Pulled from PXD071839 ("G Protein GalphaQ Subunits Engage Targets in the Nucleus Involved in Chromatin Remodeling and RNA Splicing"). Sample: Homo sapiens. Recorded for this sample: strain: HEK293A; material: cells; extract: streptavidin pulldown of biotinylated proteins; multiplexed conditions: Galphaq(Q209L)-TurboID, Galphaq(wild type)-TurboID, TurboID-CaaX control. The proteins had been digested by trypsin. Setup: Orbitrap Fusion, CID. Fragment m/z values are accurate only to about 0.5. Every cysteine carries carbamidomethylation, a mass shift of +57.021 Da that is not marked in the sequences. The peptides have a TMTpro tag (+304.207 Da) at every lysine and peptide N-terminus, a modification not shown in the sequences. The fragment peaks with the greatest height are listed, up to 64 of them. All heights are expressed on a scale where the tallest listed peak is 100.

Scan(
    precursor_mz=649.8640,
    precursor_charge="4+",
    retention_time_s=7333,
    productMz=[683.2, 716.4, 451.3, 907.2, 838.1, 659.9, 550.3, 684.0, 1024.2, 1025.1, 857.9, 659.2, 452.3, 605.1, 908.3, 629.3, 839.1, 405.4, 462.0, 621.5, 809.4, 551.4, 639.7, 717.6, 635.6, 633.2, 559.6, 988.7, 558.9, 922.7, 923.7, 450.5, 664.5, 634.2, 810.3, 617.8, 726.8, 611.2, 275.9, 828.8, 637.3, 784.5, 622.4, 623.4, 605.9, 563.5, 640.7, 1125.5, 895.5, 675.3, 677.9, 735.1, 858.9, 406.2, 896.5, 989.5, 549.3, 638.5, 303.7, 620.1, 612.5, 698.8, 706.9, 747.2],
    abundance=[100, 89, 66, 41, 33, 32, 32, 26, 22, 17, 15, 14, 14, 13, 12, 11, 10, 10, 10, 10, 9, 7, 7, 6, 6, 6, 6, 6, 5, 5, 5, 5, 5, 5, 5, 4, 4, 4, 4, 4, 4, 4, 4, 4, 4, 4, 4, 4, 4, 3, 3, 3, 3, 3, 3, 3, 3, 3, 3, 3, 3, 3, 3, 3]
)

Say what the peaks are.
451.3: y1
550.3: y2
621.5: y3
675.3: y9++
838.1: y12++
809.4: b5
405.4: b5++
922.7: b6
462.0: b6++
857.9: b13++
907.2: b14++
988.7: b15++
1024.2: b16++
551.4: y2 isotope
622.4: y3 isotope
810.3: b5 isotope

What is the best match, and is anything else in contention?
FTAQGLPDLNHSQVYAVK
Reliability: 99%